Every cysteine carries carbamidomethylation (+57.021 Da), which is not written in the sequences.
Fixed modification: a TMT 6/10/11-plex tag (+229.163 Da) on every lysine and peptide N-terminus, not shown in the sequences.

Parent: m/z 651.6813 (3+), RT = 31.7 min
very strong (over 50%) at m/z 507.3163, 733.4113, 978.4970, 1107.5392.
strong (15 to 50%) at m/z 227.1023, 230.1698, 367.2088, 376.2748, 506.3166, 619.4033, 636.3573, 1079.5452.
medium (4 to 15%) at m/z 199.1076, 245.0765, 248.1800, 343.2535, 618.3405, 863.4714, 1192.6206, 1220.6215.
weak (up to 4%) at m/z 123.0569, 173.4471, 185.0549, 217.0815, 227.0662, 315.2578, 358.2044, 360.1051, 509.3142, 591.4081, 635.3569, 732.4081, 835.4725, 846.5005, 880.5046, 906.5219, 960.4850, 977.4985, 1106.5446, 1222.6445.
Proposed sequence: LYLDEDELPEMK - firm, 99%
Modified residues: only the fixed ones; Elemental formula: C82[13C]8H143N15[15N]2O28S; Mass error: +0.1 ppm; Intensity explained: 94%; Cleavages seen: 10 of 11; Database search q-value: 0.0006; Observed mass: 1952.022 Da; Residues the ladder does not order: D4-E5
Interpreted peaks: int PE-CO (199.1076), int DE-CO (217.0815), int DE-H2O (227.0662), int PE (227.1023), cleaved tag (230.1698), int DE (245.0765), a1 (315.2578), b1 (343.2535), y4-H2O 2+ (358.2044), int DED (360.1051), y4 2+ (367.2088), y1 (376.2748), b2 (506.3166), y2 (507.3163), a3 (591.4081), b3 (619.4033), y3 (636.3573), y4 (733.4113), a5 (835.4725), y5 (846.5005), b5 (863.4714), b6-H2O (960.4850), b6 (978.4970), a7 (1079.5452), b7 (1107.5392), a8 (1192.6206), b8 (1220.6215)

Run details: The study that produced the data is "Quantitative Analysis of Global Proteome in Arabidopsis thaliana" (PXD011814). The sample under study is from Arabidopsis thaliana. Sample details: material: seedling. Enzyme: trypsin. MS2 spectra: HCD, acquired on Q Exactive.